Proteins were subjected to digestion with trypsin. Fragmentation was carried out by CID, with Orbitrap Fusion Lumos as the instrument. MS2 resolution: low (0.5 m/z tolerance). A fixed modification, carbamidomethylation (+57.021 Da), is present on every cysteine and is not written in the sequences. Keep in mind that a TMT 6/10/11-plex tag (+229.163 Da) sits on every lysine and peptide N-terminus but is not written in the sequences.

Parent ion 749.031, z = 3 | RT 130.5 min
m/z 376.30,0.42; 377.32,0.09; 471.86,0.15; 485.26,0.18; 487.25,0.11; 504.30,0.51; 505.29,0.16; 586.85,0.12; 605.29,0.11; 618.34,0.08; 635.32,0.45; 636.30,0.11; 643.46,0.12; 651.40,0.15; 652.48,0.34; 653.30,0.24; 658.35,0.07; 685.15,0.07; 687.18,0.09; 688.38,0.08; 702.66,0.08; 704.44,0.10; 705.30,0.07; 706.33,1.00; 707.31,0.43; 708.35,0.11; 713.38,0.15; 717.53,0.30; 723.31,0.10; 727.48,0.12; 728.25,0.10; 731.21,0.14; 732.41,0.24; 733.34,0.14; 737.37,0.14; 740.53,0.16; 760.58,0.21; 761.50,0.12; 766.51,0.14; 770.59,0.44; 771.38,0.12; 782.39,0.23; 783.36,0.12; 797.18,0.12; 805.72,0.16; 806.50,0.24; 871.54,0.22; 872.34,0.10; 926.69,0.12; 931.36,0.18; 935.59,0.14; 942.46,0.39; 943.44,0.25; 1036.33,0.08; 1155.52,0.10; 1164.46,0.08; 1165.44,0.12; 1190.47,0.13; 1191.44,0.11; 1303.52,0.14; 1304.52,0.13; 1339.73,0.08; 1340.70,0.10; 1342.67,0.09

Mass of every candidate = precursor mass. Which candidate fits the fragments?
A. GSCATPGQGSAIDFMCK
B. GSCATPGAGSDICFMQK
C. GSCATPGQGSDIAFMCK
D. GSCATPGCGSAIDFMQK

Choice B (GSCATPGAGSDICFMQK).

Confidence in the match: almost certain
Marked peaks: y1 (376.30); y2 (504.30); y3 (635.32); y4 (782.39); y5 (942.46); y5++ (471.86); y12++ (770.59); b4 (605.29); b5 (706.33); b8 (931.36); b11 (1190.47); b12 (1303.52); b12++ (652.48); b13++ (732.41); b15++ (871.54); b16++ (935.59); y2-NH3 (487.25); y3-NH3 (618.34); b11-H2O++ (586.85); b12-H2O++ (643.46); b13-H2O++ (723.31); y1 isotope (377.32); y2 isotope (505.29); y3 isotope (636.30); b5 isotope (707.31); y4 isotope (783.36); y5 isotope (943.44); b11 isotope (1191.44); b12 isotope (1304.52)